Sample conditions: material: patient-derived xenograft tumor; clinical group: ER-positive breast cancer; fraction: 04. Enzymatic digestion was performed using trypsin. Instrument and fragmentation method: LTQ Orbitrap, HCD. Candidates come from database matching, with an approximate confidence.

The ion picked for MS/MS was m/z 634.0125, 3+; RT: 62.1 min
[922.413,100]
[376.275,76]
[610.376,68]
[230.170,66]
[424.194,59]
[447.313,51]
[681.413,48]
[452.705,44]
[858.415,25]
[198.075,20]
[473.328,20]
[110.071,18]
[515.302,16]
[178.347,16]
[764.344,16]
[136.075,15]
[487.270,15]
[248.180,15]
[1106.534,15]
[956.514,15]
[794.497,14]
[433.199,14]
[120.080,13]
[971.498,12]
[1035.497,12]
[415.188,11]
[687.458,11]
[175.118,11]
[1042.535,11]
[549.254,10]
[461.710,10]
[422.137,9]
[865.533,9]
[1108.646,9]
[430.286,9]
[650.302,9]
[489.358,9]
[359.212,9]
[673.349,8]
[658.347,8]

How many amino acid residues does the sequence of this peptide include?
Residues: 14.

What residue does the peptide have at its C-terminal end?
Lysine, written K.

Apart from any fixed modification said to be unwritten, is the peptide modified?
Yes, the peptide has a TMT 6/10/11-plex tag on the N-terminus, oxidation on M1 and a TMT 6/10/11-plex tag on K14.

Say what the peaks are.
y1 (376.275), y2 (447.313), y3 (610.376), y4 (681.413), y5 (794.497), y6 (865.533), b3 (549.254), b4 (650.302), b5 (764.344), b7 (922.413), b8 (1035.497), b9 (1106.534), y2-NH3 (430.286), b7-CH4SO (858.415), b8-CH4SO (971.498), b9-CH4SO (1042.535), Imm-Y (136.075), tag ion (230.170)

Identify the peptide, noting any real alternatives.
(tmt)-M(ox)GDTNTGLALAYAK(tmt) [0.99]

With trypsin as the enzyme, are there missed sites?
Zero.

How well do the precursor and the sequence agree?
The m/z calculates to 634.0132, so the error is -1.1 ppm.

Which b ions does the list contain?
b3, b4, b5, b7, b8 and b9.

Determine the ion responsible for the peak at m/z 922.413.
m/z 922.413 is due to b7, that is, the first 7 residues (MGDTNTG), charge 1+.